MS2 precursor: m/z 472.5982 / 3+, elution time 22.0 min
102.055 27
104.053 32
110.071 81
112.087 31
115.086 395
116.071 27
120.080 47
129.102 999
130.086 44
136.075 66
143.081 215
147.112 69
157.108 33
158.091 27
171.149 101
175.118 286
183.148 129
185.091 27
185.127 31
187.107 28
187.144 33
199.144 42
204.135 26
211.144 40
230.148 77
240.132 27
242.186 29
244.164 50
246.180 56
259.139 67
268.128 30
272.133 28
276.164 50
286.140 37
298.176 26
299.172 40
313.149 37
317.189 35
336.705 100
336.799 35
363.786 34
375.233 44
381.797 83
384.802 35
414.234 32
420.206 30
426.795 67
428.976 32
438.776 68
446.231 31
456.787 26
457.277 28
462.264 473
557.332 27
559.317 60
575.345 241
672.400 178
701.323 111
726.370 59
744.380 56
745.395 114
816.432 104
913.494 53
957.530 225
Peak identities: 175.118 (y1) | 276.164 (y2) | 375.233 (y3) | 462.264 (y4) | 575.345 (y5) | 672.400 (y6) | 336.705 (y6++) | 957.530 (y9) | 143.081 (b2) | 744.380 (b8) | 157.108 (y1-H2O) | 158.091 (y1-NH3) | 259.139 (y2-NH3) | 557.332 (y5-H2O) | 313.149 (b4-H2O) | 726.370 (b8-H2O) | 115.086 (a2) | 183.148 (internal PL-CO) | 185.091 (internal PS) | 187.107 (internal SV) | 211.144 (internal PL) | 230.148 (internal TK) | 268.128 (internal PST-H2O) | 286.140 (internal PST) | 298.176 (internal PLS) | 414.234 (internal STKP) | 112.087 (immonium R-NH3)
Proposed peptides:
#1 AASTKPSTPLSVTR, 99%
Molecular formula: C60H106N18O21
Monoisotopic mass: 1414.7780 Da
Error: -3.7 ppm
Backbone bonds with an ion: 8 of 13
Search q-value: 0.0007
From protein: Putative RNA polymerase-binding protein DksA (NITMOv2_0208, A0A0K2G7Q6)
Residues: 12-25

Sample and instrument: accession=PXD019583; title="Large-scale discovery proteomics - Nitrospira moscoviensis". The material is from Nitrospira moscoviensis. Proteins were proteolysed with trypsin. Analysis was carried out on Q Exactive.